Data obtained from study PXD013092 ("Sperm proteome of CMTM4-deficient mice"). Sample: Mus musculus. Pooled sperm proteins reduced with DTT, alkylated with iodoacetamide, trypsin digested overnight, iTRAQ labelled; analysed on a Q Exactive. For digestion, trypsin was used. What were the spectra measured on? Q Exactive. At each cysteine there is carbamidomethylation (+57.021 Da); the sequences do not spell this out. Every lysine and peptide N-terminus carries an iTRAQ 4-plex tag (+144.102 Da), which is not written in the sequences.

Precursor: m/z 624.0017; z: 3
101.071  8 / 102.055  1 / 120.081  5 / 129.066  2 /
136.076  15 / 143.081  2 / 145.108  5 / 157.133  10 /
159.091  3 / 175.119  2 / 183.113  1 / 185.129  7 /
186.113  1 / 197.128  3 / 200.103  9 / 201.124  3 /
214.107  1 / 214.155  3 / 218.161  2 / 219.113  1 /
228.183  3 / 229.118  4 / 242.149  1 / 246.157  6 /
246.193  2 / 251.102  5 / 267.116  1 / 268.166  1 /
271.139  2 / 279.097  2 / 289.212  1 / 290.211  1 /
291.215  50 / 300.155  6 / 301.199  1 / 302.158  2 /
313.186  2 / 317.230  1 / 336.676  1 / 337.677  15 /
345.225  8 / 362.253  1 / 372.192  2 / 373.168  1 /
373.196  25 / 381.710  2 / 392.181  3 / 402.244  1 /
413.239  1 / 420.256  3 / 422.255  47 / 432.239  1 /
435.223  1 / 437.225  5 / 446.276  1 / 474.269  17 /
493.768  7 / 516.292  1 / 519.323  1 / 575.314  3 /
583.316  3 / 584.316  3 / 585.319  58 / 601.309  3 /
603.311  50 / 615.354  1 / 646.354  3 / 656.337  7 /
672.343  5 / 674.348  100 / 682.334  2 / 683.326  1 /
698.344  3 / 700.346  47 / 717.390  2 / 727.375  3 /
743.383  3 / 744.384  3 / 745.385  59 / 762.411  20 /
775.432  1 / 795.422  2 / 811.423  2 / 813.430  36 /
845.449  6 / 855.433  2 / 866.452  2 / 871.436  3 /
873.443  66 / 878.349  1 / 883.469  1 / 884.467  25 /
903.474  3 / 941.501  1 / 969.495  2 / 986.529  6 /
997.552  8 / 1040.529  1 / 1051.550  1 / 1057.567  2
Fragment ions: 291.22 (y1 +K), 422.26 (y2 +M), 585.32 (y3 +Y), 700.35 (y4 +D), 813.43 (y5 +L), 884.47 (y6 +A), 997.55 (y7 +L), 246.16 (b1 +T), 345.23 (b2 +V), 474.27 (b3 +E), 603.31 (b4 +E), 674.35 (b5 +A), 745.39 (b6 +A), 873.44 (b7 +Q), 986.53 (b8 +L), 1057.57 (b9 +A), 682.33 (y4-18), 683.33 (y4-17), 795.42 (y5-18), 866.45 (y6-18), 656.34 (b5-18), 727.38 (b6-18), 855.43 (b7-18), 969.50 (b8-17), 1040.53 (b9-17), 218.16 (a1), 317.23 (a2), 446.28 (a3), 575.31 (a4), 646.35 (a5), 717.39 (a6), 845.45 (a7), 143.08 (internal-AA), 157.13 (internal-LA-28), 185.13 (internal-LA), 200.10 (internal-AQ), 201.12 (internal-VE-28), 214.16 (internal-QL-28), 229.12 (internal-VE), 242.15 (internal-QL), 251.10 (internal-DY-28), 271.14 (internal-AAQ), 279.10 (internal-DY), 300.16 (internal-ALD), 313.19 (internal-AQL), 392.18 (internal-LDY), 413.24 (internal-LALD), 101.07 (immonium Q), 102.06 (immonium E), 136.08 (immonium Y), 145.11 (intact tag)
Putative IDs:
  TVEEAAQLALDYMK (confidence 99%)
PTMs: only the fixed ones; Formula: C77[13C]6H136N18[15N]2O26S; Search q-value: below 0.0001; Protein: Isoaspartyl peptidase/L-asparaginase (Asrgl1, Q8C0M9); Protein positions: 260-273; Organism: Mus musculus; Observed mass: 1868.983 Da; Order taken from the database: none